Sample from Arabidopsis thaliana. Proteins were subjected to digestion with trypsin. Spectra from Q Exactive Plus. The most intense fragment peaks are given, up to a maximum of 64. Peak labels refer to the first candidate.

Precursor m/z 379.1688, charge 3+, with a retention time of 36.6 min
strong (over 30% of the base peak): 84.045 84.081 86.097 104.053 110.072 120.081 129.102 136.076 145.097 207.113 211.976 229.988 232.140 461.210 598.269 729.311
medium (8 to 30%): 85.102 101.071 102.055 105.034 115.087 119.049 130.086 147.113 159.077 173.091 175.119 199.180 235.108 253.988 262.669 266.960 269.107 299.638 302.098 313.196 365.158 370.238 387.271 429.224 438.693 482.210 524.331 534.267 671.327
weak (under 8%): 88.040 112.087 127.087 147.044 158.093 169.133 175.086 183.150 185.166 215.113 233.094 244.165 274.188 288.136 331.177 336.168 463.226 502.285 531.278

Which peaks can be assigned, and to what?
175.119 -> y1 | 232.140 -> y2 | 461.210 -> y4 | 598.269 -> y5 | 299.638 -> y5^2 | 729.311 -> y6 | 365.158 -> y6^2 | 438.693 -> y7^2 | 482.210 -> y8^2 | 173.091 -> b2 | 158.093 -> y1-17 | 215.113 -> y2-17 | 145.097 -> a2 | 88.040 -> D immonium | 104.053 -> M immonium | 110.072 -> H immonium | 112.087 -> R-17 immonium | 120.081 -> F immonium

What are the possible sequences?
TASFMHNDGR
Match confidence: 99%
Also possible: none

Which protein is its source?
Protein ELC (ELC, Q9LHG8), residues 55 to 64.

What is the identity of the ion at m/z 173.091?
The peak at m/z 173.091 is b2: the first 2 residues (TA), charge 1+.

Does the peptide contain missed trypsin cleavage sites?
None present.

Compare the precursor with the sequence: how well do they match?
From the calculated m/z, 379.1698, an error of -2.7 ppm follows.